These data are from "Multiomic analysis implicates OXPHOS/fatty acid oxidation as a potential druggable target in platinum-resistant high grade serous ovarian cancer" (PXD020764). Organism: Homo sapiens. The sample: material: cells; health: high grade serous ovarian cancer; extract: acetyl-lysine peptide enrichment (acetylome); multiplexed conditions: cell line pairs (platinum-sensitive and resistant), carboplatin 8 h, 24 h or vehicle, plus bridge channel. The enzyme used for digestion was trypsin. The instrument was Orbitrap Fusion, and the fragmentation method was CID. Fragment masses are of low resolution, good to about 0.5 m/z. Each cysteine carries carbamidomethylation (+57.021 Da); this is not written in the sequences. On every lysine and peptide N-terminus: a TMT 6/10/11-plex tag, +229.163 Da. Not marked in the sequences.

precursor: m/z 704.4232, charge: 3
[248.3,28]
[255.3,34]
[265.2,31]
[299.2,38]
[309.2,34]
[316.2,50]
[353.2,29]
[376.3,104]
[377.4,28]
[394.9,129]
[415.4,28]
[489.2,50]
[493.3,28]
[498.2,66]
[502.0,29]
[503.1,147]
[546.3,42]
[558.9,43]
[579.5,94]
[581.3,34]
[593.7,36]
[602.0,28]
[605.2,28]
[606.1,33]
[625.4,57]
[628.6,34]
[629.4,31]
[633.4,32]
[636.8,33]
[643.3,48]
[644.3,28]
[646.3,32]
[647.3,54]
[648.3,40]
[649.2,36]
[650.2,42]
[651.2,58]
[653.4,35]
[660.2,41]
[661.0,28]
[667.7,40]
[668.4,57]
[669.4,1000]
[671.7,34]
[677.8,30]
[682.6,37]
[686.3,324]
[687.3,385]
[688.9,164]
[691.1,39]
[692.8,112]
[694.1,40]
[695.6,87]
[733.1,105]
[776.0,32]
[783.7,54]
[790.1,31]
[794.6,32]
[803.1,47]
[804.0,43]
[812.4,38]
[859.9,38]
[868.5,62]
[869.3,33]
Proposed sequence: SEALFLLLSNFTGLK [90%]
Calculated monoisotopic mass: 2110.2444 Da | Error: +1.6 ppm | Matched intensity: 6% | Cleavages seen: 2 of 14 | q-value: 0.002 | From protein: Prolyl 3-hydroxylase OGFOD1 (OGFOD1, Q8N543) | Protein's organism: Homo sapiens | Measured neutral mass: 2110.248 Da | Order taken from the database: S1-F11, T12-L14
Fragment ions:
b(11)++	733.1
y(1)	376.3
y(4)	647.3
y(1) iso1	377.4